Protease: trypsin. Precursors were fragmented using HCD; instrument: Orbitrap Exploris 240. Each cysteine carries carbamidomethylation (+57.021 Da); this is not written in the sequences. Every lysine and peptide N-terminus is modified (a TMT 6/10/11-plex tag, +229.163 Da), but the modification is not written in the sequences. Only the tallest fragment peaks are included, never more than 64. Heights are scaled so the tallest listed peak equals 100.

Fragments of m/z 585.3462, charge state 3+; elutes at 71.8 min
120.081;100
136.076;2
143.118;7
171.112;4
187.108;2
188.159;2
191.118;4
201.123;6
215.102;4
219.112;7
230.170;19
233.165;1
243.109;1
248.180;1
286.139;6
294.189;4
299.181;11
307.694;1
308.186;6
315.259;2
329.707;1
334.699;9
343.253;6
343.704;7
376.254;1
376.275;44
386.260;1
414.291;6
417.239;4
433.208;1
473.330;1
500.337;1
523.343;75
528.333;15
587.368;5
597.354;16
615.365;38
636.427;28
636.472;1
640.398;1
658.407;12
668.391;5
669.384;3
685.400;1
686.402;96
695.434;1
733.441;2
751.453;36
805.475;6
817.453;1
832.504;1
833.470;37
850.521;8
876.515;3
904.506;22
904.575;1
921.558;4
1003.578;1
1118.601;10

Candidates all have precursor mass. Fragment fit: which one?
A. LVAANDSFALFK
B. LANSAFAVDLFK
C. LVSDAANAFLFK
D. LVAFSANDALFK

Candidate B.

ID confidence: very strong
Peak assignments:
| m/z | ion |
|---|---|
| 376.275 | y1 |
| 523.343 | y2 |
| 636.427 | y3 |
| 751.453 | y4 |
| 850.521 | y5 |
| 921.558 | y6 |
| 343.253 | b1 |
| 414.291 | b2 |
| 528.333 | b3 |
| 615.365 | b4 |
| 686.402 | b5 |
| 833.470 | b6 |
| 904.506 | b7 |
| 1003.578 | b8 |
| 1118.601 | b9 |
| 733.441 | y4-H2O |
| 832.504 | y5-H2O |
| 597.354 | b4-H2O |
| 668.391 | b5-H2O |
| 315.259 | a1 |
| 500.337 | a3 |
| 587.368 | a4 |
| 658.407 | a5 |
| 805.475 | a6 |
| 876.515 | a7 |
| 143.118 | internal-AV-CO |
| 171.112 | internal-AV |
| 187.108 | internal-VD-CO |
| 191.118 | internal-AF-CO |
| 215.102 | internal-VD |
| 219.112 | internal-AF |
| 286.139 | internal-AVD |
| 433.208 | internal-FAVD |
| 120.081 | imm(F) |
| 230.170 | whole tag |